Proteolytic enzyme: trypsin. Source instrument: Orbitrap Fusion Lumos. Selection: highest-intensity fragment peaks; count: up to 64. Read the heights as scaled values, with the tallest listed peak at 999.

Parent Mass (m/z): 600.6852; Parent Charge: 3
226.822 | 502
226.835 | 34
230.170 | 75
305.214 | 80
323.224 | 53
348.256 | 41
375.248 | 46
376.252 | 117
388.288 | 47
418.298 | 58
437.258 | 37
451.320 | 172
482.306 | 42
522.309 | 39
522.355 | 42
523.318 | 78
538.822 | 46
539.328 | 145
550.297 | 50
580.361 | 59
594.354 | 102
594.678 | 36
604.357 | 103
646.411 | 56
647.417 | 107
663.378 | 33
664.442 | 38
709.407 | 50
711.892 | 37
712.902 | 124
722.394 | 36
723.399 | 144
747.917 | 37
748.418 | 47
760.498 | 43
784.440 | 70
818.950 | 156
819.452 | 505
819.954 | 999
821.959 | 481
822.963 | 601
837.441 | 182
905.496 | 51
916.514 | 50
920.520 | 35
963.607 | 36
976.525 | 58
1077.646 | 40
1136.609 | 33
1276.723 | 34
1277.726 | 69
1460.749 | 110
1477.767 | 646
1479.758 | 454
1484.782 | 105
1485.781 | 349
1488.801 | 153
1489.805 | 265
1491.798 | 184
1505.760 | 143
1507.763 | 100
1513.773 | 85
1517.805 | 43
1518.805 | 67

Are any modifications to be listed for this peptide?
The answer is yes: a TMTpro tag on the N-terminus and a TMTpro tag on K9.

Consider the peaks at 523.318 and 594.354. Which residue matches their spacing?
That is a gap of 71.036, so it matches alanine (A) (residue mass 71.037).

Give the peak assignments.
b5 at 837.441 | y6++ at 539.328 | b4 at 723.399 | y9++ at 712.902 | b1 at 376.252 | y3-NH3 at 647.417 | b3 at 594.354 | intact tag at 305.214 | b2 at 523.318 | y8 at 1277.726 | y4-NH3 at 760.498 | y5++ at 482.306 | a1 at 348.256 | y6 at 1077.646 | y3 at 664.442 | y5 at 963.607 | parent-H2O+++ at 594.678 | b7 at 1136.609

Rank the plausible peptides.
#1 (+304.21)-AFAENWLGK(+304.21)R (confident)

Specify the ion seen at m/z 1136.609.
Ion b7 is the peak at m/z 1136.609: the first 7 residues (AFAENWL), charge 1+.

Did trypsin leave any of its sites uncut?
It contains 1, located after K9.

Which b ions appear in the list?
b1, b2, b3, b4, b5 and b7.